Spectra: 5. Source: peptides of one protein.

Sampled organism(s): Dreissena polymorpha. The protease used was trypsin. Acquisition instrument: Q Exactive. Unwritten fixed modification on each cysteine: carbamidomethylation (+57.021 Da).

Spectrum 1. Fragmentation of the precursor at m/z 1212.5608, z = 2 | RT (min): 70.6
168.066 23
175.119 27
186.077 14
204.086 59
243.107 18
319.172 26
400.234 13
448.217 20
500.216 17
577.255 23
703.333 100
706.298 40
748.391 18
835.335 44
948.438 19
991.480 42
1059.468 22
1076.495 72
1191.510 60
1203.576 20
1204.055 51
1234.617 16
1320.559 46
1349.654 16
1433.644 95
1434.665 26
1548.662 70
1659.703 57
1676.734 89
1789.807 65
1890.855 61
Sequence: KYNQTIQDLEDQLEEEESGR (confidence 0.99)
What each peak is: y1 175.119, internal NQ 243.107, y3 319.172, y4 448.217, y5 577.255, y6 706.298, b6 748.391, y7 835.335, y8 948.438, b8 991.480, y9-NH3 1059.468, y9 1076.495, y10 1191.510, parent-H2O++ 1203.576, parent-NH3++ 1204.055, y11 1320.559, y12 1433.644, y13 1548.662, y14-NH3 1659.703, y14 1676.734, y15 1789.807, y16 1890.855

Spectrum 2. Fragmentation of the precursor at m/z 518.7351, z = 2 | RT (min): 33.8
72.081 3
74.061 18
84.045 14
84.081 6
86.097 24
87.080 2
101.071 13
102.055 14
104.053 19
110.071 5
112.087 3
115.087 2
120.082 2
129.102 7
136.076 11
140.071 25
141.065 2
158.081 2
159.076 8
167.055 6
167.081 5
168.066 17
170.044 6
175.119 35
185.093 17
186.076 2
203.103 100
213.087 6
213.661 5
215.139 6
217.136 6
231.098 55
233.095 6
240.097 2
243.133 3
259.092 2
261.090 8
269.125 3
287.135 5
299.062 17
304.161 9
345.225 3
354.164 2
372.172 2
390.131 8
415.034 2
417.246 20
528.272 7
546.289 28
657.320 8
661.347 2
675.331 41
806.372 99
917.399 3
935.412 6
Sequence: TEMEELER (confidence 0.99)
What each peak is: a1 74.061, E-H2O immonium 84.045, L/I immonium 86.097, E immonium 102.055, M immonium 104.053, R-NH3 immonium 112.087, y1 175.119, a2 203.103, b2-H2O 213.087, internal EL-CO 215.139, b2 231.098, internal EM-CO 233.095, internal EL 243.133, internal EE 259.092, internal EM 261.090, y2-NH3 287.135, y2 304.161, internal EME 390.131, y3 417.246, y4 546.289, y5-H2O 657.320, y5 675.331, y6 806.372, y7-H2O 917.399, y7 935.412

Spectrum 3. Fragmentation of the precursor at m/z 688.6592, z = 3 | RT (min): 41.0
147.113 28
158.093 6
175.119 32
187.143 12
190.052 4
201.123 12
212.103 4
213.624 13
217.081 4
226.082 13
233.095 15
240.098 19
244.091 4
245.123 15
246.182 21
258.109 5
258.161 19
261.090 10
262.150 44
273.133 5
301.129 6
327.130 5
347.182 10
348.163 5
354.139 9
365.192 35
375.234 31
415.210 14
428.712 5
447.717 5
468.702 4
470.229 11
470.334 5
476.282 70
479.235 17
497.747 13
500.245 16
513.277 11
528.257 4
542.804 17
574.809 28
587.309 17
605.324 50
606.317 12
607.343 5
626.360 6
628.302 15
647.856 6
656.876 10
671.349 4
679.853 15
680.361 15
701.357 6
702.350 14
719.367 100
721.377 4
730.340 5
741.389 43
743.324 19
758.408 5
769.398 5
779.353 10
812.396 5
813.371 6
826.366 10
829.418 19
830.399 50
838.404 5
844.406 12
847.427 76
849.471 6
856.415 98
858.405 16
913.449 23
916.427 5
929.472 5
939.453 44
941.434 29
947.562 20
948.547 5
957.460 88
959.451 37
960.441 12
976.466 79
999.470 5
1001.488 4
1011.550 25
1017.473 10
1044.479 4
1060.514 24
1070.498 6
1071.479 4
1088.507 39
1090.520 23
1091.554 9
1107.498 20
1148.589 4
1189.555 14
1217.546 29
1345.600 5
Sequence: IQRDLDDTMEQNETLSR (confidence 0.99)
What each peak is: y1-NH3 158.093, y1 175.119, internal LS 201.123, internal DT 217.081, internal NE-H2O 226.082, internal TM 233.095, internal EQ-H2O 240.098, internal NE 244.091, y2-NH3 245.123, internal EQ 258.109, internal ME 261.090, y2 262.150, y3 375.234, y7-H2O++ 415.210, b7++ 428.712, b8-H2O++ 470.229, y4 476.282, b8++ 479.235, internal RDLD 500.245, b4 513.277, y5-H2O 587.309, y5 605.324, b5 626.360, y6-H2O 701.357, y6 719.367, b6 741.389, y7-H2O 829.418, y7-NH3 830.399, b7-H2O 838.404, y7 847.427, b7 856.415, a8 929.472, b8-H2O 939.453, b8 957.460, y8 976.466, a9 1060.514, b9-H2O 1070.498, b9-NH3 1071.479, b9 1088.507, y9 1107.498, a10 1189.555, b10 1217.546, b11 1345.600

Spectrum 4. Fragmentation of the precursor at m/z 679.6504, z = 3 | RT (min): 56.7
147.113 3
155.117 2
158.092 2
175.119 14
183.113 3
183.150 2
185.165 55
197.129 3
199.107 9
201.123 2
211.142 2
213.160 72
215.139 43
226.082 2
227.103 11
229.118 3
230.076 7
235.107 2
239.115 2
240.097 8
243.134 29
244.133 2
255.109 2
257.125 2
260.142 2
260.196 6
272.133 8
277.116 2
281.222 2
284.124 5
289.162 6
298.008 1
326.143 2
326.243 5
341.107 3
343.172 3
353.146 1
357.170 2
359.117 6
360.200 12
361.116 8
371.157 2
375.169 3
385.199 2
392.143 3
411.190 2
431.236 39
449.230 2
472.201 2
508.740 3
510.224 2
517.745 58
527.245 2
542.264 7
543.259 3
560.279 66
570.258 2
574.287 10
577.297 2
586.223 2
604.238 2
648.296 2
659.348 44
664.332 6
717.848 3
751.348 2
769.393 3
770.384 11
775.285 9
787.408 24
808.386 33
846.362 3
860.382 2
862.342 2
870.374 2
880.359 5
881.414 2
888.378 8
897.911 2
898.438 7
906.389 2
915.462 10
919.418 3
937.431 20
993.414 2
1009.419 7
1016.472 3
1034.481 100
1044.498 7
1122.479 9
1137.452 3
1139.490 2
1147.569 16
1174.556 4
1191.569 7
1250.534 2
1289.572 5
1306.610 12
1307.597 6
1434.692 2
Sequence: LENDMKDFEQQVEAANR (confidence 0.99)
What each peak is: y1-NH3 158.092, y1 175.119, internal VE-CO 201.123, a2 215.139, internal VE 229.118, internal ND 230.076, b2 243.134, internal QQ 257.125, internal MK 260.142, y2-NH3 272.133, internal FE 277.116, y2 289.162, internal END-H2O 341.107, y3-NH3 343.172, b3 357.170, internal END 359.117, y3 360.200, internal NDM 361.116, internal DMK 375.169, y7-H2O++ 385.199, internal DFE 392.143, y4 431.236, y8-H2O++ 449.230, b4 472.201, y5-H2O 542.264, y5-NH3 543.259, y5 560.279, b5-NH3 586.223, y6 659.348, y12++ 717.848, y7-H2O 769.393, y7-NH3 770.384, y7 787.408, b7 846.362, y15++ 897.911, y8-NH3 898.438, y8 915.462, y9 1044.498, b9 1122.479, y10-NH3 1174.556, y10 1191.569, b10 1250.534, y11-NH3 1289.572, y11 1306.610, y12 1434.692

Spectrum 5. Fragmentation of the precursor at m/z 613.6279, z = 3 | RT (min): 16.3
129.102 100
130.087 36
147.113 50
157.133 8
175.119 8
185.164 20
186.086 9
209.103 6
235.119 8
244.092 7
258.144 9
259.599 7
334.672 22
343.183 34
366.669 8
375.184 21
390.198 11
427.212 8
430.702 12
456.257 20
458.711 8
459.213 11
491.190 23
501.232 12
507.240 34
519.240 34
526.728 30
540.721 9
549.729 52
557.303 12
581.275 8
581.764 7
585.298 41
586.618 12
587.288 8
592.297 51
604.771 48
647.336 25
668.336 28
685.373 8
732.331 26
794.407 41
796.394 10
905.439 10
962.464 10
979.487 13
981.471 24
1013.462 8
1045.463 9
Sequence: LARDEM(ox)QGQFKENEK (confidence 0.99)
What each peak is: y1-H2O 129.102, y1-NH3 130.087, y1 147.113, a2 157.133, y2-H2O 258.144, b6++ 366.669, y3 390.198, b7++ 430.702, b4 456.257, b8++ 459.213, y4-H2O 501.232, y4 519.240, a5 557.303, b5 585.298, parent-CH4SO+++ 592.297, y5 647.336, b6-CH4SO 668.336, b6 732.331, y6 794.407, b7-CH4SO 796.394, y7-NH3 905.439, y8-NH3 962.464, y8 979.487, b9-CH4SO 981.471, b9 1045.463

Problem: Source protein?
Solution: Myosin motor domain-containing protein (DPMN_026642, A0A9D4RDQ0).